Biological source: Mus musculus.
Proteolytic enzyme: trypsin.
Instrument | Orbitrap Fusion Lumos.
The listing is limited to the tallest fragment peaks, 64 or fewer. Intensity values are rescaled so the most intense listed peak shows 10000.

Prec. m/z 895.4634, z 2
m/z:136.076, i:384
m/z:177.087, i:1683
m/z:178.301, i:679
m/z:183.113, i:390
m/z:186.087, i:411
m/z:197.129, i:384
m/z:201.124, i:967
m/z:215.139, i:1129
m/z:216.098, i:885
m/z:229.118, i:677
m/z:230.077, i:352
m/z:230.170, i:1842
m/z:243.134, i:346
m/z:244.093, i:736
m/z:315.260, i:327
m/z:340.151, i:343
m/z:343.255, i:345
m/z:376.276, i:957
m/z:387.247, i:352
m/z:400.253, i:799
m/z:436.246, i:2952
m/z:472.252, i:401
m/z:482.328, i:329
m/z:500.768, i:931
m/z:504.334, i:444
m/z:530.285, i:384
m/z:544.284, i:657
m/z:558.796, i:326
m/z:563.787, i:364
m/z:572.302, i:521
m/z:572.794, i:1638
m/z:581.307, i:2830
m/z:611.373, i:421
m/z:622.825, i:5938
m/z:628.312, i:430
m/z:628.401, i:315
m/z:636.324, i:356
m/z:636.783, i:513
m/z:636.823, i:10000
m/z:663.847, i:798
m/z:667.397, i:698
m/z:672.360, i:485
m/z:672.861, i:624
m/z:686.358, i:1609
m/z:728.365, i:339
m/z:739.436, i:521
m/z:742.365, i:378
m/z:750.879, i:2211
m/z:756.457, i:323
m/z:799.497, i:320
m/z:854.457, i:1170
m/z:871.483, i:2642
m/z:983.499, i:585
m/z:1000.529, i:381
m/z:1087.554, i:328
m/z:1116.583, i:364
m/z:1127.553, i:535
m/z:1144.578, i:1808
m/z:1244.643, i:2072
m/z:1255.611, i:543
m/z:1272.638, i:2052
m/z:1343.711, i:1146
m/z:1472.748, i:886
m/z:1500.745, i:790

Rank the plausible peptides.
[TMT6plex]-IREQDESGQVEISA
Match probability: 0.99

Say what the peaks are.
177.087 [y2] | 183.113 [int IS-H2O] | 186.087 [int GQ] | 201.124 [int IS] | 215.139 [int EI-CO] | 216.098 [int QD-CO] | 229.118 [int VE] | 230.170 [tag ion] | 243.134 [int EI] | 244.093 [int QD] | 315.260 [a1] | 343.255 [b1] | 482.328 [b2-NH3] | 544.284 [b7^2] | 563.787 [b8-H2O^2] | 572.794 [b8^2] | 611.373 [b3-NH3] | 628.312 [b9-NH3^2] | 628.401 [b3] | 636.823 [b9^2] | 686.358 [b10^2] | 739.436 [b4-NH3] | 742.365 [b11-NH3^2] | 750.879 [b11^2] | 756.457 [b4] | 854.457 [b5-NH3] | 871.483 [b5] | 983.499 [b6-NH3] | 1000.529 [b6] | 1087.554 [b7] | 1116.583 [a8] | 1127.553 [b8-NH3] | 1144.578 [b8] | 1244.643 [a9] | 1255.611 [b9-NH3] | 1272.638 [b9] | 1472.748 [a11] | 1500.745 [b11]

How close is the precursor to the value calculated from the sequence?
Referenced to the computed m/z of 895.4601, the error is +3.7 ppm.